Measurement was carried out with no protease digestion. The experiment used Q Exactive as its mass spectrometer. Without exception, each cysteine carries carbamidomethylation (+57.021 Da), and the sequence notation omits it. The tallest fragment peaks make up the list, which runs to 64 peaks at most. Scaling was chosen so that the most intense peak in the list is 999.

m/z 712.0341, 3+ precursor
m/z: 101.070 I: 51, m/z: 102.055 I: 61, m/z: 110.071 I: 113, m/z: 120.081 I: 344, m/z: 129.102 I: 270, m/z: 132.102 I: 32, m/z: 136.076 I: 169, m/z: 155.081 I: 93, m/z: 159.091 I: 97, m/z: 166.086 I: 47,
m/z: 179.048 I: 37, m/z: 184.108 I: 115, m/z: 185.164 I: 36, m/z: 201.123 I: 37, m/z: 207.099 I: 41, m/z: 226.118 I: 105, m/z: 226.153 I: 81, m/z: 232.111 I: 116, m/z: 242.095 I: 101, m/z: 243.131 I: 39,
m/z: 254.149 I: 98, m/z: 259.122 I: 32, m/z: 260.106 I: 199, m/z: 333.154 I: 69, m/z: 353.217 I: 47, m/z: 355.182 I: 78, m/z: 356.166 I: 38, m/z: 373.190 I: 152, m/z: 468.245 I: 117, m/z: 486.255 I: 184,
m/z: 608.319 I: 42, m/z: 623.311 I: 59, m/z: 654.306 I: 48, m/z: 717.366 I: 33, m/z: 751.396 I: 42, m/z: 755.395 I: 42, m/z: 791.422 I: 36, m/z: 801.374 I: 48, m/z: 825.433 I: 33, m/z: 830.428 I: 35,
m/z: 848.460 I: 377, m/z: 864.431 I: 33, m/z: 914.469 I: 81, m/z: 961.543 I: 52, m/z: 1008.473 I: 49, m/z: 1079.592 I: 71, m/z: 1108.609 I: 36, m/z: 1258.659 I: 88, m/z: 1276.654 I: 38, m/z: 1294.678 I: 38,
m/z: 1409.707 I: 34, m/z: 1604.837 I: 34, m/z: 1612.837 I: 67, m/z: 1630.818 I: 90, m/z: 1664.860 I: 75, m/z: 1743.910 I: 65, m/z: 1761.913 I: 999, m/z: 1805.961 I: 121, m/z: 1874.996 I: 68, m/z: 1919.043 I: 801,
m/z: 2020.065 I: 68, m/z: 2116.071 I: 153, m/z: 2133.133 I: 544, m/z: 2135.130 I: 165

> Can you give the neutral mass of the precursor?
Take the m/z, subtract 1.00728, multiply what remains by 3, and you get 2133.080 Da.

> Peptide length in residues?
Residue count: 19.

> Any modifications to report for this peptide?
Nope.

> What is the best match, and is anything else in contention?
#1 QMIPGVVDGEFLPKHPQEL, good, 90%

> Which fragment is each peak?
* 101.07 = a(1)
* 102.06 = immonium E
* 110.07 = immonium H
* 120.08 = immonium F
* 132.10 = y(1)
* 155.08 = PG internal
* 226.12 = PQ internal
* 226.15 = PK internal
* 232.11 = a(2)
* 242.10 = b(2)-H2O
* 243.13 = y(2)-H2O
* 254.15 = PGV internal
* 260.11 = b(2)
* 353.22 = PGVV internal
* 355.18 = b(3)-H2O
* 356.17 = b(3)-NH3
* 373.19 = b(3)
* 468.25 = y(4)-H2O
* 486.26 = y(4)
* 608.32 = b(6)-H2O
* 623.31 = y(5)
* 717.37 = PKHPQE internal
* 848.46 = y(7)
* 961.54 = y(8)
* 1008.47 = b(10)-H2O
* 1108.61 = y(9)
* 1276.65 = y(11)-H2O
* 1294.68 = y(11)
* 1409.71 = y(12)
* 1664.86 = y(15)
* 1743.91 = y(16)-H2O
* 1761.91 = y(16)
* 1875.00 = y(17)

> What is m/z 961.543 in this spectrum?
The signal at m/z 961.543 is annotated y(8): the last 8 residues (LPKHPQEL), charge 1+.